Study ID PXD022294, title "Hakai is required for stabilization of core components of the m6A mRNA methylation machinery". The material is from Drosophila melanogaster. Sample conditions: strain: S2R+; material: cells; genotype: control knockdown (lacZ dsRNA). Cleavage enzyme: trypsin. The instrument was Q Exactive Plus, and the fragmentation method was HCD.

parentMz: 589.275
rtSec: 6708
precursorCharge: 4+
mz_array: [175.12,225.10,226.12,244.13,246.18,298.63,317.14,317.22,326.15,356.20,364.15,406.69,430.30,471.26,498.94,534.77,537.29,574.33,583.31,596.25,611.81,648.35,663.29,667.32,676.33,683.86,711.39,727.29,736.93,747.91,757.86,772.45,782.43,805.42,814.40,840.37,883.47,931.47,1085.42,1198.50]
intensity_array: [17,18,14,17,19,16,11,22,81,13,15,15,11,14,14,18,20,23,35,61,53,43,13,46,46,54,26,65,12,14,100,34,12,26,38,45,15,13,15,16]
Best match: YRM[Oxidation]EMLYEGPHDDEAAIAVK (98%)
Mods: oxidation on M3; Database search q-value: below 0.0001; Protein's organism: Drosophila melanogaster
Interpreted peaks: 246.18 y2, 298.63 b4^2, 317.22 y3, 364.15 b5^2, 430.30 y4, 534.77 y10^2, 596.25 b4, 611.81 y12^2, 663.29 b5-64, 667.32 y13-18^2, 676.33 y13^2, 727.29 b5, 757.86 y14^2, 814.40 y15^2, 840.37 b6, 931.47 y9